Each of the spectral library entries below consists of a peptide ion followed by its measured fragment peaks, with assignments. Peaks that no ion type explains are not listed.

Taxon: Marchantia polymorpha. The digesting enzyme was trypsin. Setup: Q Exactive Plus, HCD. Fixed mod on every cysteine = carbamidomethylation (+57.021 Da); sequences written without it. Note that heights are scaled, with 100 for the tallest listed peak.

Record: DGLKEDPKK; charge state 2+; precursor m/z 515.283
101.1077 4 immonium K
129.1021 85 y1-H2O
130.0860 13 y1-NH3
143.1179 4 int. GL-CO
147.1124 33 y1
171.1124 14 int. GL
173.0556 3 b2
226.1543 45 int. PK
242.1866 2 int. LK
257.1963 2 y2-H2O
258.1444 4 a3
275.2072 9 y2
286.1391 4 b3
341.1813 2 int. DPK
354.2478 8 y3-H2O
355.2326 9 y3-NH3
372.2595 96 y3
372.7169 5 y6^2+
373.1702 13 int. KED
396.2257 2 b4-H2O
414.2342 2 b4
457.7680 18 y8^2+
506.2751 6 parent-H2O^2+
525.2643 6 b5-H2O
543.2755 21 b5
598.3184 4 y5-H2O
616.3263 8 y5
640.2906 5 b6-H2O
641.2822 3 b6-NH3
658.3029 100 b6
744.4261 10 y6
755.3557 2 b7
883.4509 8 b8
Confidence: 0.99

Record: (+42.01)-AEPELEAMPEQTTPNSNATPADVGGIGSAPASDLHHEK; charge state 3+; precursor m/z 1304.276
102.0552 11 immonium E
114.0550 6 b1
199.1070 10 int. TP
227.1022 54 int. EP
243.0972 7 b2
243.1330 5 int. EL
284.1231 5 int. PAD
314.1705 7 int. LEA
338.1338 7 int. EPE-H2O
340.1488 5 b3
340.1860 28 int. PEL
355.1604 7 int. PEQ
356.1429 6 int. EPE
413.2152 9 y3
469.2277 47 int. EPEL
517.2556 6 y9^2+
540.2661 50 int. PELEA
550.2755 5 y4
557.2560 5 int. PEQTT
582.2747 33 b5
624.7999 7 y12^2+
663.3574 10 y5
671.3062 14 int. PELEAM
711.3173 48 b6
738.3635 9 y15^2+
782.3551 41 b7
787.8985 8 y16^2+
865.4176 4 y7
929.4556 24 y19^2+
1033.5042 29 y9
1104.5424 6 y10
1191.5718 5 y11
1221.5917 17 y25^2+
1248.5931 16 y12
1272.1171 6 y26^2+
1272.6110 10 y26^2+ 13C
1322.6407 5 y27^2+
1475.7194 8 y15
1490.7083 6 y30-H2O^2+
1491.1786 16 y30-NH3^2+
1499.6907 48 y30^2+
1500.1879 100 y30^2+ 13C
1556.7001 5 y31-NH3^2+
1574.7917 11 y16
1600.7267 6 y32^2+
1601.2217 17 y32^2+ 13C
1857.8988 10 y19
Confidence: 0.99

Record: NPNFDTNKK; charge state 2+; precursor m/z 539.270
120.0804 7 immonium F
129.1021 100 y1-H2O
130.0864 11 y1-NH3
147.1125 20 y1
184.1078 10 a2
195.0759 11 b2-NH3
212.1026 23 b2
275.2080 4 y2
309.1171 6 b3-NH3
433.7184 4 y7^2+
473.2399 6 y8-H2O^2+
473.7360 14 y8-NH3^2+
474.1983 4 int. PNFD
482.2474 63 y8^2+
490.2986 9 y4
530.2678 7 parent-H2O^2+
530.7549 17 parent-NH3^2+
605.3236 14 y5
752.3911 22 y6
849.4034 7 y7-NH3
866.4307 19 y7
963.4813 3 y8
Confidence: 0.99

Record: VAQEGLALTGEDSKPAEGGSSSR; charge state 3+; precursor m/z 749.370
101.0712 30 immonium Q
143.1180 24 a2
171.1118 28 b2
175.1192 22 y1
187.0704 5 int. EG
200.1028 12 int. AQ
216.1345 7 int. SK
230.1135 7 int. QE-CO
258.1078 18 int. QE
282.1443 6 b3-NH3
299.1717 22 b3
300.1564 6 int. EGL
315.1313 6 int. QEG
371.1905 6 int. EGLA
403.1424 5 int. TGED
411.1889 6 b4-NH3
424.1950 8 y9^2+
428.2135 11 b4
531.7591 6 y11^2+
550.2578 12 y6
589.2693 5 y12^2+
589.7697 7 y12^2+ 13C
669.3472 5 b7
679.2999 7 y7
682.3040 26 y14^2+
732.3303 11 y8-H2O
732.8288 51 y15^2+
789.3728 52 y16^2+
824.8907 76 y17^2+
847.3892 100 y9
881.4289 14 y18^2+
909.9439 57 y19^2+
965.4473 11 y20-H2O^2+
974.4638 40 y20^2+
1029.9688 12 y21-NH3^2+
1038.4908 14 y21^2+
1062.5148 14 y11
1074.0139 9 y22^2+
1177.5295 7 y12
1363.5864 13 y14
1464.6285 11 y15
Confidence: 0.99